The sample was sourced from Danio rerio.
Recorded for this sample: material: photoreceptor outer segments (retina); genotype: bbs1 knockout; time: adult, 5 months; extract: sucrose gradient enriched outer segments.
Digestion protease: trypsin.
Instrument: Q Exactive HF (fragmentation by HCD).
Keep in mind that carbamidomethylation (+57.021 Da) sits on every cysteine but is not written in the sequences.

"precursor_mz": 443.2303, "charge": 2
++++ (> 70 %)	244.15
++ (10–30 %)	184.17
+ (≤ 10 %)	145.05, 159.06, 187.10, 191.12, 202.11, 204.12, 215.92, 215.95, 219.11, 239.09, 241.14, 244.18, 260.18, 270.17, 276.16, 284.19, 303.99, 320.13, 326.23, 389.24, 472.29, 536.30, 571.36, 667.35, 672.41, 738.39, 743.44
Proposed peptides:
1) FAMFIEK - 0.90
Modifications: none; Molecular formula: C43H64N8O10S; Theoretical neutral mass: 884.4466 Da; Mass error: -0.6 ppm; Intensity explained: 10%; Measured neutral mass: 884.446 Da; Residues the ladder does not order: E6-K7
Peak annotations:
- a2, 191.12
- b2, 219.11
- y2, 276.16
- y3, 389.24
- y4, 536.30
- y5, 667.35
- y6, 738.39